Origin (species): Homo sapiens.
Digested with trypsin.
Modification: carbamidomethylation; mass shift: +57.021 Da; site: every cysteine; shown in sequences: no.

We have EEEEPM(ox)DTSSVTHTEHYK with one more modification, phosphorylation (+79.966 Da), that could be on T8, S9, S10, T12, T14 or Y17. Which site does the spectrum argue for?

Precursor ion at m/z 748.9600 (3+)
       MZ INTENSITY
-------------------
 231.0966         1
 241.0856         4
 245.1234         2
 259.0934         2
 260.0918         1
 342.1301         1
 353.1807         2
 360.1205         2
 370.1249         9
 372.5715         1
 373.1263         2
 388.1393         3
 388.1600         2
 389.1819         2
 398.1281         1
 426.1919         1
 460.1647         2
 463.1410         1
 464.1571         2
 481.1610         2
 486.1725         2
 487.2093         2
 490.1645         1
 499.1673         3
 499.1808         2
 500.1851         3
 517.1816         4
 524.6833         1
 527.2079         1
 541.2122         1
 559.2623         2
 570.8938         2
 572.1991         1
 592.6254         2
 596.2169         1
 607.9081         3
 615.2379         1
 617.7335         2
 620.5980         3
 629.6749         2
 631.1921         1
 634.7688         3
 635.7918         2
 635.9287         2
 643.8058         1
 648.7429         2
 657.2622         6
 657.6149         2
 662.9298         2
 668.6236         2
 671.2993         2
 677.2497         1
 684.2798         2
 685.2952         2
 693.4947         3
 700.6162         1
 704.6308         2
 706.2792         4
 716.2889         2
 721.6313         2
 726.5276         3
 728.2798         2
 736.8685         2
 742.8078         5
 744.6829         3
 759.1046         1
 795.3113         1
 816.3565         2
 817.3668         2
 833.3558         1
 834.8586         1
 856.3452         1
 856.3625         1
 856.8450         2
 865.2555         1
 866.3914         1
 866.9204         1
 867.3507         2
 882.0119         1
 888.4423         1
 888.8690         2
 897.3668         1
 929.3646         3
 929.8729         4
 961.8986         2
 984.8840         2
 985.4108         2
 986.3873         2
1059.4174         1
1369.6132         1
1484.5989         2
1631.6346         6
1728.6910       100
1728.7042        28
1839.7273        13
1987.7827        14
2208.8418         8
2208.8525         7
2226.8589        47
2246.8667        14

The ions y3 at 527.2079 and b14++ at 795.3113 fit Y17 and not T14. Checked against y3 at 527.2079 and b14++ at 795.3113: Y17 fits, no fit for T12. Ion evidence (y3 at 527.2079 and b14++ at 795.3113) fits Y17, not S10. The modification lies on Y17, hence EEEEPM(ox)DTSSVTHTEHY(ph)K.

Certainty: 99%
Peak assignments: y3 +HY(ph)K 527.2079, y10++ 634.7688, y11++ +T 685.2952, y12 +D 1484.5989, y12++ 742.8078, y13 +M(ox) 1631.6346, y14 +P 1728.6910, y15++ +E 929.3646, y16+++ +E 662.9298, b2 +EE 259.0934, b3 +E 388.1393, b4 +E 517.1816, b14++ 795.3113, y14-NH3++ 856.3452, y15-H2O 1839.7273, y16-H2O++ 984.8840, b2-H2O 241.0856, b3-H2O 370.1249, b4-H2O 499.1673, b5-H2O 596.2169, a2 231.0966, precursor-H3PO4+++ 716.2889, int PM(ox)D 360.1205, y14-NH3++ 13C 856.8450, y15++ 13C 929.8729